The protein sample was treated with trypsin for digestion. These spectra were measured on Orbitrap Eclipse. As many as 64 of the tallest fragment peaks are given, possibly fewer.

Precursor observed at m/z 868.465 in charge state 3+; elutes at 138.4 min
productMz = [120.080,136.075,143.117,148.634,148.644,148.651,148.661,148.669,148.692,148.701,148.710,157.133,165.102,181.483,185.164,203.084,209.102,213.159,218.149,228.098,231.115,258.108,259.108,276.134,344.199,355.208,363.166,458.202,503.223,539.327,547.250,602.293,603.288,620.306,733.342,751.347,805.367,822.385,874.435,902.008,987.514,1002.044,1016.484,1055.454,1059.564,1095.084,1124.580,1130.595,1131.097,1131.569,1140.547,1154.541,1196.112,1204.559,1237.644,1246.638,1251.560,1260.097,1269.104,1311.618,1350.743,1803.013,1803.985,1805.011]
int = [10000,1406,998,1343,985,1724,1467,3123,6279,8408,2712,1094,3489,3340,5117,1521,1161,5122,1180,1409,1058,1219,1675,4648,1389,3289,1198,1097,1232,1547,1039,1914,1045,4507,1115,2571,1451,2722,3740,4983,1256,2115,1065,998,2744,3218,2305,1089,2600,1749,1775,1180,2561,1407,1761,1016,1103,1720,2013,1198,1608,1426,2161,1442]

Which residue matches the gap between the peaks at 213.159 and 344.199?
Here the gap is 131.040, a match for methionine (M) with its residue mass of 131.040.

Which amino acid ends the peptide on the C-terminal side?
Residue: lysine (K).

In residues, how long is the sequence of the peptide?
Peptide length = 23 residues.

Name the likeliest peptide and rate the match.
IVMAADAEPLEIILHLPLLC[+57.0215]EDK
Estimated confidence: high
Other candidates: -

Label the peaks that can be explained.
{"185.164": "a2", "213.159": "b2", "258.108": "int(AAD)", "344.199": "b3", "874.435": "y7", "902.008": "y15++", "987.514": "y8", "1002.044": "y17++", "1059.564": "y18++", "1095.084": "y19++", "1124.580": "y9", "1130.595": "y20++", "1131.097": "y20++ isotope", "1140.547": "b11", "1196.112": "y21++", "1237.644": "y10", "1350.743": "y11", "1803.013": "y15"}

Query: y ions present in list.
y7, y8, y9, y10, y11, y15, y17, y18, y19, y20 and y21.

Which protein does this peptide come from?
NHP2-like protein 1 (SNU13, P55769), residues 54 to 76.